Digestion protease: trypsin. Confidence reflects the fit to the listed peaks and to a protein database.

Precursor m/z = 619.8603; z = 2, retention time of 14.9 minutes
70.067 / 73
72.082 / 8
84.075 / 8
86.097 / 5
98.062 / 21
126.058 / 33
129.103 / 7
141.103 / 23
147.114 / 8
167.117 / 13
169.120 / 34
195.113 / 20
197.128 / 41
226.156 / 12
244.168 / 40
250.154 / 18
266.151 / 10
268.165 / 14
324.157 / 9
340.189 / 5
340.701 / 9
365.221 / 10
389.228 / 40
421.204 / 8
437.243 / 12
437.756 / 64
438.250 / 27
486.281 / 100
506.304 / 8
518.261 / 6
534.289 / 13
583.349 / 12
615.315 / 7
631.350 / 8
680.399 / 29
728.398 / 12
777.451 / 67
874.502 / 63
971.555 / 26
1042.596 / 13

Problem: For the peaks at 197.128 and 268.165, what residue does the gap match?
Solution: The step is 71.037; alanine (A) has residue mass 71.037 and matches it.

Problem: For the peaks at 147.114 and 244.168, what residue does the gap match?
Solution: A gap of 97.054 fits proline (P), residue mass 97.053.

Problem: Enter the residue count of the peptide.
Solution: Peptide length = 12 residues.

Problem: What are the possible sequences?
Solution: VPAPPPPPELPK 99%

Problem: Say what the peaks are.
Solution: 70.067 imm(P) | 72.082 imm(V) | 86.097 imm(L/I) | 129.103 y1-H2O+ | 147.114 y1+ | 167.117 int. PP-CO | 195.113 int. PP | 197.128 b2+ | 226.156 y2-H2O+ | 244.168 y2+ | 250.154 b3-H2O+ | 266.151 int. PAP | 268.165 b3+ | 324.157 int. PPE | 340.189 int. PEL | 340.701 y6++ | 365.221 b4+ | 389.228 y7++ | 421.204 int. PPPE | 437.243 int. PPEL | 437.756 y8++ | 438.250 y8++ isotope | 518.261 int. PPPPE | 534.289 int. PPPEL | 583.349 y5+ | 615.315 int. PPPPPE | 631.350 int. PPPPEL | 680.399 y6+ | 777.451 y7+ | 874.502 y8+ | 971.555 y9+ | 1042.596 y10+

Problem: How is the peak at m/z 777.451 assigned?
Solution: Assignment for m/z 777.451: y7+, i.e. the last 7 residues (PPPELPK), charge 1+.